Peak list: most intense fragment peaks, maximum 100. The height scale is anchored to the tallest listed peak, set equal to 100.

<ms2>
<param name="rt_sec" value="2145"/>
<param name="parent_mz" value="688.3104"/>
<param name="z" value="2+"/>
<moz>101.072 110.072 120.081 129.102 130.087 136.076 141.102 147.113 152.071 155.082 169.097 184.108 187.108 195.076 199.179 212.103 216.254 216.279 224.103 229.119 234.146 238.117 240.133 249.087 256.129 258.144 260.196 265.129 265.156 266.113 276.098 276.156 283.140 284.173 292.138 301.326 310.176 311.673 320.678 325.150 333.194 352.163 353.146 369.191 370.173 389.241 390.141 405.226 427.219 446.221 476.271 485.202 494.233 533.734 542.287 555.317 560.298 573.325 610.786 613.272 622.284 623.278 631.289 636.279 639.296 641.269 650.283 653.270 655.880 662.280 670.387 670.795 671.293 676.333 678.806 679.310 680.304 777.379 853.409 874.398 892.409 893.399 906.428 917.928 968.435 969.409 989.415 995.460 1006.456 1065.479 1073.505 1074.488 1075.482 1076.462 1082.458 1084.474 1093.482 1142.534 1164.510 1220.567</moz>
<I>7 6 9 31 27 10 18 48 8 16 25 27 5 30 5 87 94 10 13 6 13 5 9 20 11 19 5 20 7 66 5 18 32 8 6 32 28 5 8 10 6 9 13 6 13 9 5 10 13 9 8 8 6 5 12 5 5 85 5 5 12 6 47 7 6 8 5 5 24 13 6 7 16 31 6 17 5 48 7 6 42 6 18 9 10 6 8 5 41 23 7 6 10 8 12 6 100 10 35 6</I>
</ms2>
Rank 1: NPASNDTCPSLEK [99%]
Molecular formula: C55H90N16O23S | Calculated mass: 1374.6085 Da | Precursor error: -1.7 ppm | Neutral mass: 1374.606 Da | Stretches of unproven order: none
Annotated peaks: 147.11 y1, 276.16 y2, 389.24 y3, 476.27 y4, 573.33 y5, 676.33 y6, 777.38 y7, 892.41 y8, 1006.46 y9, 1093.48 y10, 1164.51 y11, 631.29 y12²⁺, 212.10 b2, 283.14 b3, 370.17 b4, 129.10 y1-H2O, 130.09 y1-NH3, 258.14 y2-H2O, 555.32 y5-H2O, 874.40 y8-H2O, 989.42 y9-NH3, 1075.48 y10-H2O, 1076.46 y10-NH3, 622.28 y12-H2O²⁺, 195.08 b2-NH3, 265.13 b3-H2O, 266.11 b3-NH3, 352.16 b4-H2O, 353.15 b4-NH3, 1082.46 b11-H2O, 184.11 a2, 679.31 parent-H2O²⁺, 141.10 internal-PA-CO, 169.10 internal-PA, 238.12 internal-PAS-H2O, 256.13 internal-PAS, 427.22 internal-PSLE, 485.20 internal-PASND

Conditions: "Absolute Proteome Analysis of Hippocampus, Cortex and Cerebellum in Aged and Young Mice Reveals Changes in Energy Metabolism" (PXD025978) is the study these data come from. The sample analysed here came from Mus musculus. Sample conditions: strain: C57BL/10J; extract: SDS lysate, MED FASP LysC and trypsin digest. The proteins underwent trypsin digestion. Instrument: Q Exactive HF; fragmentation: HCD.